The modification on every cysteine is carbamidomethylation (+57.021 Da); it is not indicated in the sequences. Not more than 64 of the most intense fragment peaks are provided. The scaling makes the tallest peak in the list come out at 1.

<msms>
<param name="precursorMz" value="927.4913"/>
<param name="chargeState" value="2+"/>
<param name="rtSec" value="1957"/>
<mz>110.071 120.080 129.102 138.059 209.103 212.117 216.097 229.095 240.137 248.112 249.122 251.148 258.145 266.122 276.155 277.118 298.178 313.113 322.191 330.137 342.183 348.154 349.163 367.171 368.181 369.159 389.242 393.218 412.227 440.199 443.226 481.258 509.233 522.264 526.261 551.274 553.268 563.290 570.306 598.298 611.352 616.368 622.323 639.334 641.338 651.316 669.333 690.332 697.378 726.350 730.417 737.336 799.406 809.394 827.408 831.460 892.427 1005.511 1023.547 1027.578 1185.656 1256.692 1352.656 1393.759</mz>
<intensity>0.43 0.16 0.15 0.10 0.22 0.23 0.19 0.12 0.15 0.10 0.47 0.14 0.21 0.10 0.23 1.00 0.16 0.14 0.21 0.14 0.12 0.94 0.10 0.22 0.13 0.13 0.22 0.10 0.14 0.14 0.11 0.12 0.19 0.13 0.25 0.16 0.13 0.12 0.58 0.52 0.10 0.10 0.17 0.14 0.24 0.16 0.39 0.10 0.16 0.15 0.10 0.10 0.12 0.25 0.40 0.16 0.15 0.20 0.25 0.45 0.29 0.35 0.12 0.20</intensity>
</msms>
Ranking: {"FEALHAGTPVTNNLLEK": "99%"}
Theoretical neutral mass: 1852.9683 Da; Share of listed intensity explained: 73%; Bond coverage: 13 of 16; From protein: Sperm acrosome associated 9 (SPACA9, A0A5F9C2U3); Location: 83-99; Organism: Oryctolagus cuniculus
Annotated peaks: 277.12: b2, 348.15: b3, 570.31: a5, 598.30: b5, 249.12: a2, 1027.58: y9, 110.07: imm(H), 827.41: b8, 669.33: b6, 1256.69: y12, 1185.66: y11, 526.26: internal PVTNN, 809.39: b8-H2O, 641.34: a6, 276.16: y2, 389.24: y3, 209.10: internal HA, 367.17: internal HAGT, 258.15: y2-H2O, 322.19: internal ALH, 1393.76: y13, 1005.51: b10-H2O, 216.10: internal TN, 298.18: internal TPV, 651.32: b6-H2O, 697.38: y13++, 831.46: y7, 120.08: imm(F), 726.35: b7, 129.10: y1-H2O, 1352.66: b13, 229.10: internal NN, 799.41: a8, 443.23: b4-H2O, 616.37: y5, 730.42: y6

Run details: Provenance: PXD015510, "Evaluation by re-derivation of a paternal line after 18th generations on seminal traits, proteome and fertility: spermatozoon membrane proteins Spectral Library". Sampled organism(s): Oryctolagus cuniculus cuniculus. The study asks whether 18 generations of selection for daily growth in a paternal rabbit line changed seminal traits, seminal plasma and sperm proteome, and fertility, comparing two groups re-derived from vitrified embryos. This dataset is the spectral library for spermatozoon membrane proteins, built from a pool of all membrane samples. Conditions of this sample: strain: paternal line R; material: spermatozoa. The protein sample was treated with trypsin for digestion. The instrument in this experiment was TripleTOF 5600.